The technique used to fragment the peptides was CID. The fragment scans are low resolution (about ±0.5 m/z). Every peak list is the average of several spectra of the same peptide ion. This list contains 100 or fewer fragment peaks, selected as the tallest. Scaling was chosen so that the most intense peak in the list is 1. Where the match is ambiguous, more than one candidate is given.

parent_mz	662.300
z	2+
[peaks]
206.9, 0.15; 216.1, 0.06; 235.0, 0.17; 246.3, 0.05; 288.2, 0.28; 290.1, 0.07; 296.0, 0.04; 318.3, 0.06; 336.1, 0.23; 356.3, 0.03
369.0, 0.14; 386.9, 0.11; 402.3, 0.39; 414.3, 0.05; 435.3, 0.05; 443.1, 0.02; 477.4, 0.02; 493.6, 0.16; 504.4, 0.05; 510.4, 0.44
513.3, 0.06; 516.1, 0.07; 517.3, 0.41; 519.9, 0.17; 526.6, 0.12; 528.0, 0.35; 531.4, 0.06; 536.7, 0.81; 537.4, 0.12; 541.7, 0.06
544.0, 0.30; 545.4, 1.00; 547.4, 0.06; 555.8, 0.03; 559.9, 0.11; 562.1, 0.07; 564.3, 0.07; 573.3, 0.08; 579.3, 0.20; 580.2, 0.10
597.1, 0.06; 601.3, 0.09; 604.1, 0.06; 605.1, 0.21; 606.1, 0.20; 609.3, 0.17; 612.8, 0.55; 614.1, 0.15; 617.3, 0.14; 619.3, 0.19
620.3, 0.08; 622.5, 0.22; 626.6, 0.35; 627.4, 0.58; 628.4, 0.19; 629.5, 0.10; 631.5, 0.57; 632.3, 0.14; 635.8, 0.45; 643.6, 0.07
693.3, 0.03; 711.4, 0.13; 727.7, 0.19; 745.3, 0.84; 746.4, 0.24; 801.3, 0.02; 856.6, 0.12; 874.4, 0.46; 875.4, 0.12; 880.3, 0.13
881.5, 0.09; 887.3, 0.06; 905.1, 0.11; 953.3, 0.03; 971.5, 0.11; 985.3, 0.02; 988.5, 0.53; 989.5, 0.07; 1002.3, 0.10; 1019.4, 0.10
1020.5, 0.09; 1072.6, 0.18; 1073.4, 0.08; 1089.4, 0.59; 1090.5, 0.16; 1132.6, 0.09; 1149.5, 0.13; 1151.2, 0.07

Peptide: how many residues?
Number of residues: 11.

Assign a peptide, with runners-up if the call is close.
* SFTNENNDNLR 99%

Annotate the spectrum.
- y2, 288.2
- y3, 402.3
- y4, 517.3
- y5, 631.5
- y6, 745.3
- y7, 874.4
- y8, 988.5
- y9, 1089.4
- y9^2+, 545.4
- b2, 235.0
- b3, 336.1
- b5, 579.3
- b6, 693.3
- b10, 1149.5
- b3-18, 318.3
- b9-17, 1019.4
- b5 isotope, 580.2
- y6 isotope, 746.4
- y7 isotope, 875.4
- y8 isotope, 989.5
- y9 isotope, 1090.5

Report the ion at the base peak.
At m/z 545.4: y9^2+, corresponding to the last 9 residues (TNENNDNLR), charge 2+.